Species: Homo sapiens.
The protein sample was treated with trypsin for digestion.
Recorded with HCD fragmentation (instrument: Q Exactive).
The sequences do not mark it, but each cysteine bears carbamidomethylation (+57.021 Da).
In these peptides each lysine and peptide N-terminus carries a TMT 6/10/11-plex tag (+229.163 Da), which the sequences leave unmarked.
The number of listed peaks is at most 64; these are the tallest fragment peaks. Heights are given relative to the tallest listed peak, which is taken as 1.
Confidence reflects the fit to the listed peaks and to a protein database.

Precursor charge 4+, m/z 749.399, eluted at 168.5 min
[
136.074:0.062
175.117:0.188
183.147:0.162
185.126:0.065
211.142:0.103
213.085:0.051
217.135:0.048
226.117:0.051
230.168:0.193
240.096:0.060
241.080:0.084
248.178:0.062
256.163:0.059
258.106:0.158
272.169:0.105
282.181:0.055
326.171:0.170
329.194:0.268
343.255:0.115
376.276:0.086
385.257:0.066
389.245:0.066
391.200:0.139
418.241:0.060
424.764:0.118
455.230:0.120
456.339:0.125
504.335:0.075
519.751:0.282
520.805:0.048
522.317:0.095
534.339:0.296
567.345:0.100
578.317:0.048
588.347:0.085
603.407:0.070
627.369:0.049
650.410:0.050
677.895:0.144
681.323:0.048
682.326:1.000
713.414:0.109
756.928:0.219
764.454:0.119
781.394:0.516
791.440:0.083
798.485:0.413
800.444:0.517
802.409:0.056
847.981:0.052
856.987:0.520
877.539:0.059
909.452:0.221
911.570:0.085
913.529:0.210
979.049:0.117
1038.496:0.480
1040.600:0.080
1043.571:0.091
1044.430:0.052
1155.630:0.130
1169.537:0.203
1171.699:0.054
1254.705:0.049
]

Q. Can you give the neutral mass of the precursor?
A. Evaluating 4 × (m/z − 1.00728) gives 2993.567 Da.

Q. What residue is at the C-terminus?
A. Arginine, symbol R.

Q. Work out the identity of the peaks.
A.
136.07: Y immonium
175.12: y1
211.14: internal IP
282.18: internal PIA
418.24: y4
534.34: y10++
588.35: y6
627.37: y12++
677.90: y13++
682.33: b4
713.41: y14++
756.93: y15++
781.39: b5
791.44: y16-H2O++
798.49: y8
800.44: y16++
847.98: y17-H2O++
856.99: y17++
909.45: b6
911.57: y9
913.53: y18++
979.05: y19++
1038.50: b7
1043.57: y20++
1169.54: b8

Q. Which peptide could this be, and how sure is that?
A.
1. YSSDVQEMILSSATADRIPIAVSGVR 0.99